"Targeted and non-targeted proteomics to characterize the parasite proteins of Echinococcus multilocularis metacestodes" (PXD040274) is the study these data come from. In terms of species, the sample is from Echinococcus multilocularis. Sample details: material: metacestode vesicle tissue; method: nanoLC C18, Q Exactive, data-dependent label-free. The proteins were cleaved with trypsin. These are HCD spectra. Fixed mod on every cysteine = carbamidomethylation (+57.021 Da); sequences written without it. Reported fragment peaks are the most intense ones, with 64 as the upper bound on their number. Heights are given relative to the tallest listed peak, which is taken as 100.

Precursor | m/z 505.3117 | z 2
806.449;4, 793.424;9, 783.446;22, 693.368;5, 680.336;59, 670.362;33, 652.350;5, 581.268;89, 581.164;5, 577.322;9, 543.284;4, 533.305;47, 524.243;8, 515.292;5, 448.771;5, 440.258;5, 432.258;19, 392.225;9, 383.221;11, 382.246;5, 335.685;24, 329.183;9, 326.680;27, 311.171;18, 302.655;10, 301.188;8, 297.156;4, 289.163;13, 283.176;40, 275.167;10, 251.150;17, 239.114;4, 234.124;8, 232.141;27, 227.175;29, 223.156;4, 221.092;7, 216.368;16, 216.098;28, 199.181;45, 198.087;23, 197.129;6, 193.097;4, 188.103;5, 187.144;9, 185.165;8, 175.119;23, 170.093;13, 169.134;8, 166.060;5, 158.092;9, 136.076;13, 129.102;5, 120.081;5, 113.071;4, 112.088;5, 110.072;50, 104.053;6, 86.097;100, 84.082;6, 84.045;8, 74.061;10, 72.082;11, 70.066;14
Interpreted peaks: 86.097 is imm L/I, 110.072 is imm H, 533.305 is y5, 199.181 is a2, 670.362 is y6, 227.175 is b2, 326.680 is y6-H2O^2, 335.685 is y6^2, 175.119 is y1, 783.446 is y7, 432.258 is y4, 251.150 is internal LH, 383.221 is y7-H2O^2, 72.082 is imm V, 74.061 is imm T, 392.225 is y7^2, 158.092 is y1-NH3, 440.258 is y8-NH3^2, 112.088 is imm R-NH3, 515.292 is y5-H2O, 448.771 is y8^2, 652.350 is y6-H2O, 223.156 is internal LH-CO, 239.114 is internal HT
Leading candidate: LLLHTGVTR
ID confidence: confident, 99%
Matched intensity: 49%; Source protein: Rab GDP dissociation inhibitor (EmuJ_000767200, A0A068YD19); Protein positions: 90-98; Precursor neutral mass: 1008.609 Da; Stretches of unproven order: G6-T8
Another precursor seems to contribute: GGTLVGYEGR/2 at m/z 504.76, with 216.098 is b3, 232.141 is y2, 329.183 is b4, 524.243 is y4, 581.268 is y5, 680.336 is y6, 793.424 is y7